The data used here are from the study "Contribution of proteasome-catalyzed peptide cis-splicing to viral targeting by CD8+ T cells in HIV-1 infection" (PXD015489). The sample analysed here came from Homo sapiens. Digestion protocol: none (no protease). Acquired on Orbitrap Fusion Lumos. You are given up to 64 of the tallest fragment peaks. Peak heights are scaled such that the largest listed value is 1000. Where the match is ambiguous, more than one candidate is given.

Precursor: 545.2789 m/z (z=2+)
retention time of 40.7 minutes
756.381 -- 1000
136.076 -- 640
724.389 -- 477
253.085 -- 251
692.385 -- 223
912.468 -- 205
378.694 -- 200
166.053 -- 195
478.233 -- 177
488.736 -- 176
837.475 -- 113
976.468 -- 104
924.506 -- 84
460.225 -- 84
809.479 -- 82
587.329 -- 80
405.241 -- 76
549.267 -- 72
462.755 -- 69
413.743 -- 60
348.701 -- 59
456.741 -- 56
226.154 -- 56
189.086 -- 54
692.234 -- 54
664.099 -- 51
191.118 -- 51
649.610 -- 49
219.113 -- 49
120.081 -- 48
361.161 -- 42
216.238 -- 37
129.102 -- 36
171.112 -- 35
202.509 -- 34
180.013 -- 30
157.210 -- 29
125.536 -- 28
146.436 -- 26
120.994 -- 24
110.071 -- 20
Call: LGYPRHISM[Oxidation]
Confidence: 0.99
Chemical formula: C48H76N14O13S; Calculated monoisotopic mass: 1088.5437 Da; From protein: Clusterin-associated protein 1 (CLUAP1, Q96AJ1); Location: 16-24; Taxon: Homo sapiens; Observed mass: 1088.543 Da
Fragment matches:
110.071 → Imm-H
136.076 → Imm-Y
166.053 → y1
171.112 → b2
189.086 → y2-CH4SO
253.085 → y2
378.694 → y6++
460.225 → y7++
462.755 → b8++
488.736 → y8++
587.329 → b5
692.385 → y6-CH4SO
724.389 → b6
756.381 → y6
809.479 → a7
837.475 → b7
912.468 → y8-CH4SO
924.506 → b8
976.468 → y8